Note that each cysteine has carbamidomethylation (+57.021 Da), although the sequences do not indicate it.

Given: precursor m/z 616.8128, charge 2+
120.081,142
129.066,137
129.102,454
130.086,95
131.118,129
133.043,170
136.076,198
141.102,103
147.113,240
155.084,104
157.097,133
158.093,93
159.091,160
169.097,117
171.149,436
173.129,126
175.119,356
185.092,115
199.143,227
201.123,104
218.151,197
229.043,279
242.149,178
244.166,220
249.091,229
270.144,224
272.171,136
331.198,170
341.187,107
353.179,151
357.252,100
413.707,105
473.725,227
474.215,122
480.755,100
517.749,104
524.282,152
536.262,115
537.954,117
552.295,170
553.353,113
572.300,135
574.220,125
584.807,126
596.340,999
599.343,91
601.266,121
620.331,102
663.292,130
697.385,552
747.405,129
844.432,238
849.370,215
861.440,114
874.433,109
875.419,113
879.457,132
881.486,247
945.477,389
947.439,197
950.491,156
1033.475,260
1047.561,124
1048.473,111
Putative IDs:
- SSITM(ox)TPPASPK 0.99
Modifications: oxidation on M5; Formula: C52H89N13O19S; Calculated mass: 1231.6118 Da; Mass error: -0.6 ppm; Bonds covered: 7 of 11; From protein: Ankyrin-3 (ANK3, Q12955); Location: 1637-1648; Neutral mass: 1231.611 Da
Marked peaks:
y1	147.113
y2	244.166
y3	331.198
y6	596.340
y7	697.385
y8	844.432
y9	945.477
y1-H2O	129.102
y1-NH3	130.086
y8-H2O^2	413.707
b3-H2O	270.144
internal PPAS	353.179

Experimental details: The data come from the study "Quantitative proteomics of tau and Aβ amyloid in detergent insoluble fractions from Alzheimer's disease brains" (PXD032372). The sample comes from Homo sapiens. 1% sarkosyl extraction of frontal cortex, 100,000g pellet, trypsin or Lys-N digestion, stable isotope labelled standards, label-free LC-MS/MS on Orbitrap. The sample: material: frontal cortex; clinical group: Alzheimer's disease. Proteins were proteolysed with trypsin. Data were collected with HCD fragmentation on Orbitrap Eclipse.